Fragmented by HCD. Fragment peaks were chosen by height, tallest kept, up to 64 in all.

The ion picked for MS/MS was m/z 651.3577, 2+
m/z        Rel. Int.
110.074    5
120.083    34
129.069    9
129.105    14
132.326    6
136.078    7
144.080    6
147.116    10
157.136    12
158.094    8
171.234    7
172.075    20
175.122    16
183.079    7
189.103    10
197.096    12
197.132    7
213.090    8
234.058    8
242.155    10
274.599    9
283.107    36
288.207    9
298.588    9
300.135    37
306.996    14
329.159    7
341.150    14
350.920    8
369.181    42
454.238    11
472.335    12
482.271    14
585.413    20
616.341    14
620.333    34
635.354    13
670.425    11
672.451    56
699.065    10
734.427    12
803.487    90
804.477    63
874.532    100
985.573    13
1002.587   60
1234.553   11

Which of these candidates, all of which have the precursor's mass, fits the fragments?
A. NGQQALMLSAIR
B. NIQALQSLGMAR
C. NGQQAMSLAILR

Choice C (NGQQAMSLAILR).

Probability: 99%
Fragment matches: 175.122 is y1, 288.207 is y2, 472.335 is y4, 585.413 is y5, 672.451 is y6, 803.487 is y7, 874.532 is y8, 1002.587 is y9, 172.075 is b2, 300.135 is b3, 158.094 is y1-NH3, 985.573 is y9-NH3, 283.107 is b3-NH3, 144.080 is a2